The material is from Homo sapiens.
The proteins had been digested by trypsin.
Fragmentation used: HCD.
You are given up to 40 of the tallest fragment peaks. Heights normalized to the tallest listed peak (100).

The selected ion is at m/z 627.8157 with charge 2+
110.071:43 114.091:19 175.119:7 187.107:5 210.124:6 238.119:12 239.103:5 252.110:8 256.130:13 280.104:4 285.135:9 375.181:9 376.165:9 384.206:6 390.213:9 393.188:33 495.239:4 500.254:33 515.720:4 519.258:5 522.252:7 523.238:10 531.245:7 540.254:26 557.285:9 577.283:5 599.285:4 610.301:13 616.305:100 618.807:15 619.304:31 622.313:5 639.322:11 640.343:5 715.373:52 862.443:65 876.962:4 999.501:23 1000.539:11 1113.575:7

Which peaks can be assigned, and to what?
y1 175.119; y4 390.213; y6 616.305; y7 715.373; y8 862.443; y9 999.501; y9 2+ 500.254; b2 256.130; b3 393.188; b4 540.254; b5 639.322; b2-H2O 238.119; b2-NH3 239.103; b3-H2O 375.181; b3-NH3 376.165; b4-H2O 522.252; a1 114.091; precursor-H2O 2+ 618.807; precursor-NH3 2+ 619.304; int NH 252.110; int HF 285.135; int HFV 384.206; imm. H 110.071

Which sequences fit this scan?
[Acetyl]-VNHFVPEAGSR
Confidence: confident